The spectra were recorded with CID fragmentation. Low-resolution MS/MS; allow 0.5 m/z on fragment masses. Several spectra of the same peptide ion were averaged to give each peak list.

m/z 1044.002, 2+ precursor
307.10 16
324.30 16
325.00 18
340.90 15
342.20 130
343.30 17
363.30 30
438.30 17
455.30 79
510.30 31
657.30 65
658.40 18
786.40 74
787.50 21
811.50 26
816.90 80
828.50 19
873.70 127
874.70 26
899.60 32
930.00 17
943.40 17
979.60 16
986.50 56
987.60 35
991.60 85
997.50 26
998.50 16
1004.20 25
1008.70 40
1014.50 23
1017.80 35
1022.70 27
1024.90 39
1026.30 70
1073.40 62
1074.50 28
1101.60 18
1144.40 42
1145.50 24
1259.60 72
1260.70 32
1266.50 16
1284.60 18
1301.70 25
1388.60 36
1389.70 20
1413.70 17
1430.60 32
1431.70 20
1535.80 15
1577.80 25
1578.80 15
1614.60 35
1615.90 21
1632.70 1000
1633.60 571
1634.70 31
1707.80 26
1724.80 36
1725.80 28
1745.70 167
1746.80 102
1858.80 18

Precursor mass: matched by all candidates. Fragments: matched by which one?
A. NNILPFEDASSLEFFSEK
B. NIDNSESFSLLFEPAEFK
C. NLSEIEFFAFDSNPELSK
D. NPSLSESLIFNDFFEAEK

A. Counting the matched b and y ions gives 27 for A, 3 for B, 2 for C and 3 for D.

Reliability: firm, 99%
Explained peaks: b3 (342.20), y3 (363.30), b4 (455.30), y4 (510.30), y5 (657.30), y5 M+1 (658.40), y6 (786.40), y6 M+1 (787.50), b7-NH3 (811.50), y14 2+ (816.90), y15 2+ (873.70), y7 (899.60), b8 (943.40), y8 (986.50), y8 M+1 (987.60), b9-NH3 (997.50), b9-NH3 M+1 (998.50), b9 (1014.50), y9 (1073.40), y9 M+1 (1074.50), b10 (1101.60), y10 (1144.40), y10 M+1 (1145.50), y11 (1259.60), y11 M+1 (1260.70), b12-NH3 (1284.60), b12 (1301.70), y12 (1388.60), y12 M+1 (1389.70), b13 (1430.60), b13 M+1 (1431.70), b14 (1577.80), b14 M+1 (1578.80), y14 (1632.70), y14 M+1 (1633.60), b15-NH3 (1707.80), b15 (1724.80), b15 M+1 (1725.80), y15 (1745.70), y15 M+1 (1746.80)